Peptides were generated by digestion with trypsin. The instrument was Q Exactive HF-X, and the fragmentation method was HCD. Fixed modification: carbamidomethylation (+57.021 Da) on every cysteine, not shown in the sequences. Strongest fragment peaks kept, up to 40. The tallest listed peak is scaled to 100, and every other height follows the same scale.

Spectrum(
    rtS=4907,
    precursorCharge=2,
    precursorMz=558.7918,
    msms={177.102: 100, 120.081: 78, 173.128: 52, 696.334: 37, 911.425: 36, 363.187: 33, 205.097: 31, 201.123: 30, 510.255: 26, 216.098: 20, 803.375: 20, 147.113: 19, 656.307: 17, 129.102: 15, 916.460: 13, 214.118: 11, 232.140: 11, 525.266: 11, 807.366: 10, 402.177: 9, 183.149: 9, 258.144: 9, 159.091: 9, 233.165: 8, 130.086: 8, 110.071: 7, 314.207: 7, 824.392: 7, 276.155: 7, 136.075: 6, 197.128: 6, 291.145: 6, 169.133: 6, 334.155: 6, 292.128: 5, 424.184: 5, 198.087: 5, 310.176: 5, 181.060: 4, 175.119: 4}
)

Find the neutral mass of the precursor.
Take the m/z, subtract 1.00728, multiply what remains by 2, and you get 1115.569 Da.

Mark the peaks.
- 147.113: y1
- 310.176: y2
- 525.266: y5
- 656.307: y6
- 803.375: y7
- 916.460: y8
- 201.123: b2
- 314.207: b3
- 129.102: y1-H2O
- 130.086: y1-NH3
- 173.128: a2
- 198.087: int(GSA-H2O)
- 216.098: int(GSA)
- 120.081: Imm-F
- 136.075: Imm-Y

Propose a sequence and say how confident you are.
  SLLFMGSAYK: 99%

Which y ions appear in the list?
y1, y2, y5, y6, y7 and y8.